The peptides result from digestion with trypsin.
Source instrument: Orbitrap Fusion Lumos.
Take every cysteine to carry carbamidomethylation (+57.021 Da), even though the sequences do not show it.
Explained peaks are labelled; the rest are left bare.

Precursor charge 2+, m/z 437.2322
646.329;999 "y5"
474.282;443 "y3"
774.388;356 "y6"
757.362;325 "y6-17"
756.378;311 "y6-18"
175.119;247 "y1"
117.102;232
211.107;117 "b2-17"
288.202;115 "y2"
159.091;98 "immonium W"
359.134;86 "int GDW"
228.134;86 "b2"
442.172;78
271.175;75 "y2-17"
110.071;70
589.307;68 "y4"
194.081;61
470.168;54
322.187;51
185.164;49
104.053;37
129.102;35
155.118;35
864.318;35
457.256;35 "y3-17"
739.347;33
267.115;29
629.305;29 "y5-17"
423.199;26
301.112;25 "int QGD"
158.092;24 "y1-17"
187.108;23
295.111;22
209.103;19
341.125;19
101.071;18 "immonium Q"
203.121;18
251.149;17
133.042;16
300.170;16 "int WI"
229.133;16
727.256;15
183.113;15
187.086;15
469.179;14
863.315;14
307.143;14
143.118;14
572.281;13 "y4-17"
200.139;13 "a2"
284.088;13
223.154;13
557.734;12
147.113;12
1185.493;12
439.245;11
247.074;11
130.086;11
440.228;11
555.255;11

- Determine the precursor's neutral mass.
  Subtract 1.00728 from the m/z and multiply the result by 2: 872.450 Da.

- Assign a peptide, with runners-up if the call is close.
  {"VQGDWIR": 0.99}

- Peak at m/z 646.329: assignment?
  The peak at m/z 646.329 is the ion y5, which here means the last 5 residues (GDWIR), charge 1+.